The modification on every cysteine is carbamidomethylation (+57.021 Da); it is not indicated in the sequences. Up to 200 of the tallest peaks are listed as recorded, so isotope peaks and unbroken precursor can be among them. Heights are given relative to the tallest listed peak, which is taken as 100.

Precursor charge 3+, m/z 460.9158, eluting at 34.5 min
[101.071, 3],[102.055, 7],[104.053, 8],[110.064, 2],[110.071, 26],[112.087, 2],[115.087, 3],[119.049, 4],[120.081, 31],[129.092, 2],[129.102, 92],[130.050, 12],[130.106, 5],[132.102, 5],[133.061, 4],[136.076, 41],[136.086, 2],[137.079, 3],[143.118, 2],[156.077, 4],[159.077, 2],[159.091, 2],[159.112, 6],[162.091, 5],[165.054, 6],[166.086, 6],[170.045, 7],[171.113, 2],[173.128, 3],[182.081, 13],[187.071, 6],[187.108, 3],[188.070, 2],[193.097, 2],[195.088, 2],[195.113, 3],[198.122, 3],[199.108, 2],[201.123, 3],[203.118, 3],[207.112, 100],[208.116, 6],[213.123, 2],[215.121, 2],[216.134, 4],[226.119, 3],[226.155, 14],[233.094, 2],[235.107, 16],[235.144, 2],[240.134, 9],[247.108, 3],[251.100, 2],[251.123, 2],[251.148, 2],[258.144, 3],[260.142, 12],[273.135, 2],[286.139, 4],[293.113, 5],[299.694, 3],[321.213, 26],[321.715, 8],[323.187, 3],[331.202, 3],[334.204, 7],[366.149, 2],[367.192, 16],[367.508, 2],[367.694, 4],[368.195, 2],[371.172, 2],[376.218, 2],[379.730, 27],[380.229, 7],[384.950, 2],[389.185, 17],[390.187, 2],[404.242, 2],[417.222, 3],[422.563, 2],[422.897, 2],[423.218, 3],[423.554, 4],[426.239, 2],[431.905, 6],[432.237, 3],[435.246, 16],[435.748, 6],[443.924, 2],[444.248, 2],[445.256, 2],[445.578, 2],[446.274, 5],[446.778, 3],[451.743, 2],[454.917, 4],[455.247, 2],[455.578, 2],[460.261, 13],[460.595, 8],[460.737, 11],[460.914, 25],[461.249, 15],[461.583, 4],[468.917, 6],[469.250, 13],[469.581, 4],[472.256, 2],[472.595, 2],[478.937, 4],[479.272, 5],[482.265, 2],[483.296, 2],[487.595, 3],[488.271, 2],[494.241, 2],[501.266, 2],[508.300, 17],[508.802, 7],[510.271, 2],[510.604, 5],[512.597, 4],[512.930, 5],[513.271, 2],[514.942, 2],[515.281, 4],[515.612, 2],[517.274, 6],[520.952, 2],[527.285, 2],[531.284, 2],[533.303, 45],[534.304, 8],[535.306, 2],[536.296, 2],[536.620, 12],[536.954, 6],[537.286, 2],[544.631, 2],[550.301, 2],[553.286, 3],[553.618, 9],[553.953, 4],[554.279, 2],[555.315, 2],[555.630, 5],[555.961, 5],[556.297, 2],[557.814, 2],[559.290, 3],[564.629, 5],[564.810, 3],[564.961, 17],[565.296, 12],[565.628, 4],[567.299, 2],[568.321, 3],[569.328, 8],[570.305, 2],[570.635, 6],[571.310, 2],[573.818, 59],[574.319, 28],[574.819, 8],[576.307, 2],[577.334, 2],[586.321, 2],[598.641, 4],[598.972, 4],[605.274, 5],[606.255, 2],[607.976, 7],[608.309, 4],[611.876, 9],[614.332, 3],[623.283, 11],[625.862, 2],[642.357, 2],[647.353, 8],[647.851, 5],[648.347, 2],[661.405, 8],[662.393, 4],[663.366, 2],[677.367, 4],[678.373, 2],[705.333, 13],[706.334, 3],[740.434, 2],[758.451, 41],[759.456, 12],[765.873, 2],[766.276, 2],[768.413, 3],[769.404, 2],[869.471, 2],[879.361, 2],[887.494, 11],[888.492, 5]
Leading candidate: SFMKEPKSTRGL
Chance of being right: 99%
Could also be: none
Formula: C60H101N17O18S
Monoisotopic mass: 1379.7231 Da
Error: +1.8 ppm
Share of listed intensity explained: 47%
Cleavages seen: 9 of 11
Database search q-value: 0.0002
Neutral mass: 1379.726 Da
Order not fixed by the main ion series: T9-G11
Identified fragments:
m/z 132.10: y1
m/z 446.27: y4
m/z 533.30: y5
m/z 661.41: y6
m/z 331.20: y6++
m/z 758.45: y7
m/z 379.73: y7++
m/z 887.49: y8
m/z 444.25: y8++
m/z 508.30: y9++
m/z 573.82: y10++
m/z 647.35: y11++
m/z 431.91: y11+++
m/z 235.11: b2
m/z 366.15: b3
m/z 494.24: b4
m/z 623.28: b5
m/z 171.11: y2-H2O
m/z 740.43: y7-H2O
m/z 435.25: y8-H2O++
m/z 564.81: y10-H2O++
m/z 605.27: b5-H2O
m/z 606.26: b5-NH3
m/z 207.11: a2
m/z 454.92: precursor-H2O+++
m/z 460.91: precursor+++
m/z 198.12: internal-KS-H2O
m/z 216.13: internal-KS
m/z 226.16: internal-PK
m/z 240.13: internal-KE-H2O
m/z 258.14: internal-KE
m/z 260.14: internal-MK
m/z 371.17: internal-MKE-H2O
m/z 389.19: internal-MKE
m/z 102.06: imm E
m/z 104.05: imm M
m/z 112.09: imm R-NH3
m/z 120.08: imm F
m/z 208.12: a2 13C
m/z 380.23: y7++ 13C
m/z 390.19: internal-MKE 13C
m/z 432.24: y11+++ 13C
m/z 435.75: y8-H2O++ 13C
m/z 461.25: precursor+++ 13C
m/z 461.58: precursor+++ 13C2
m/z 508.80: y9++ 13C
m/z 534.30: y5 13C
m/z 535.31: y5 13C2
m/z 574.32: y10++ 13C
m/z 574.82: y10++ 13C2
m/z 647.85: y11++ 13C
m/z 648.35: y11++ 13C2
m/z 759.46: y7 13C
m/z 888.49: y8 13C

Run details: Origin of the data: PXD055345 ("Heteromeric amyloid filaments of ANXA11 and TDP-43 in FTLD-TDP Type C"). Species of origin: Homo sapiens. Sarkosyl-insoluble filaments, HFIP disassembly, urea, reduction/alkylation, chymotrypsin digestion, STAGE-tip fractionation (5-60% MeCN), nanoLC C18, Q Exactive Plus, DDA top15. The sample: material: prefrontal cortex, sarkosyl-insoluble filament extract; clinical group: FTLD-TDP type C; extract: sarkosyl-insoluble, chymotrypsin digest; fraction: 4. enzyme=chymotrypsin. The fragmentation method was HCD, and the measurements were made on Q Exactive Plus.